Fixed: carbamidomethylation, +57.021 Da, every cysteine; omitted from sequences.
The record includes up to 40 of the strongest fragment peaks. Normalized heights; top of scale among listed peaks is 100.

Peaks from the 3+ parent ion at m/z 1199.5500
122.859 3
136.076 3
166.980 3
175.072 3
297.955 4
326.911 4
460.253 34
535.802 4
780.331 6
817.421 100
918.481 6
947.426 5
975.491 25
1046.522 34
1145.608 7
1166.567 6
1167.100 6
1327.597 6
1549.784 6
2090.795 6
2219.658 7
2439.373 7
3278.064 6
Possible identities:
#1 TSTECASSTENSFVVSSSSVSNTTVAGTPPYPTSR via the M+1 peak, 30%
#2 TSTECASSTENSFVVSSSSVSN[+0.9840]TTVAGTPPYPTSR, 15%
#3 TSTECASSTEN[+0.9840]SFVVSSSSVSNTTVAGTPPYPTSR, 15%
Neutral mass: 3595.628 Da (M+1 peak)
Annotated peaks for the first candidate: 136.076: imm Y, 175.072: internal SS, 460.253: y4, 817.421: y7, 918.481: y8, 975.491: y9, 1046.522: y10, 1145.608: y11

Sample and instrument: Organism(s): Homo sapiens. Conditions of this sample: strain: HEK293T; material: cells; method: Q Exactive, data-dependent MS/MS. Digestion was done with trypsin. Fragmentation was carried out by HCD.